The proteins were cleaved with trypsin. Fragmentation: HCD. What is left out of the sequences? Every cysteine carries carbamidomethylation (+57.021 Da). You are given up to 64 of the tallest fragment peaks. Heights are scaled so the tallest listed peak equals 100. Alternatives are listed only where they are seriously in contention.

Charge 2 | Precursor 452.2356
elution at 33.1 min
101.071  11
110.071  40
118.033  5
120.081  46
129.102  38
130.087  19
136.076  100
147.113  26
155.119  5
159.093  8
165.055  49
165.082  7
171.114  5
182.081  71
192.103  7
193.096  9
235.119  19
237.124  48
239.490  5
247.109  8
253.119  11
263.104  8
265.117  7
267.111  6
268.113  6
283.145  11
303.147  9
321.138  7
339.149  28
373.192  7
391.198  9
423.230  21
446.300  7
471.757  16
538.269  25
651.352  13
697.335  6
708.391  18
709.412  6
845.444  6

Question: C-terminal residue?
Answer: Residue: tyrosine (Y).

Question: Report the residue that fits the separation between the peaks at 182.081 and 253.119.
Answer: Difference 71.038, in line with alanine (A) (residue mass 71.037).

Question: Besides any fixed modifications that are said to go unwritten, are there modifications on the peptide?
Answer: No.

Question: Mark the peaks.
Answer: 182.081 -> y1 +Y; 253.119 -> y2 +A; 391.198 -> b3 +KFD; 538.269 -> b4 +F; 651.352 -> b5 +I; 373.192 -> b3-H2O; 120.081 -> imm. F; 136.076 -> imm. Y

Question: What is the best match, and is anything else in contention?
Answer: KFDFIAY (prob. 0.95)

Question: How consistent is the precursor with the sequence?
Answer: With a calculated m/z of 452.2342, the error comes to +3.1 ppm.

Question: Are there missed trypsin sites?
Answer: Yes, 1: after K1.

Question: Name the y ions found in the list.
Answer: y1 and y2.

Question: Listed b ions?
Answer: b3, b4 and b5.